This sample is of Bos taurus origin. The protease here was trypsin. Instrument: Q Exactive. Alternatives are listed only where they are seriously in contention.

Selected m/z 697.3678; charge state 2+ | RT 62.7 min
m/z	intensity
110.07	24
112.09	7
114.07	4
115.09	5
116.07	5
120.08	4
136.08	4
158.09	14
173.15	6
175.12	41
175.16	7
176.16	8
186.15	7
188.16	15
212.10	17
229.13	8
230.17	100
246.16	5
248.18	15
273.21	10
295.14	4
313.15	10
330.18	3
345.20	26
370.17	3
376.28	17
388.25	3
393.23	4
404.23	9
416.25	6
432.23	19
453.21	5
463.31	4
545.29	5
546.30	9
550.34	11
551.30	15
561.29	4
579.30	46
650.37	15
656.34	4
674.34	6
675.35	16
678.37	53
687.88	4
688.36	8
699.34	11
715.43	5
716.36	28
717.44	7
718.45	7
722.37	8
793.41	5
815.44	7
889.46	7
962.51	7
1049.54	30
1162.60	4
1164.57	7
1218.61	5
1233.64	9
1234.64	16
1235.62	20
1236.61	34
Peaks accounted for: {"y1": 175.12, "y2": 246.16, "y8": 815.44, "y9": 962.51, "y10": 1049.54, "b1": 345.20, "b2": 432.23, "b3": 579.30, "b4": 678.37, "b6": 889.46, "y1-NH3": 158.09, "y2-NH3": 229.13, "y3-NH3": 330.18, "y7-NH3": 699.34, "b3-H2O": 561.29, "a3": 551.30, "a4": 650.37, "parent-H2O²⁺": 688.36, "int. PN": 212.10, "int. PNT-H2O": 295.14, "int. PNT": 313.15, "int. PNTG": 370.17, "immonium R-NH3": 112.09, "immonium F": 120.08, "whole tag": 230.17}
Peptide: (tmt)-DSFVPNTGTAR (prob. 99%)
Calculated mass: 1392.7200 Da; Precursor mass error: +0.7 ppm; Matched intensity: 56%; Bond coverage: 7 of 10; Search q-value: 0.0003; Protein: Complement component 5 (C5, A0A0F6QMJ3); Residues: 1236-1246; Protein's organism: Bos taurus; Order taken from the database: P5-N6, T7-T9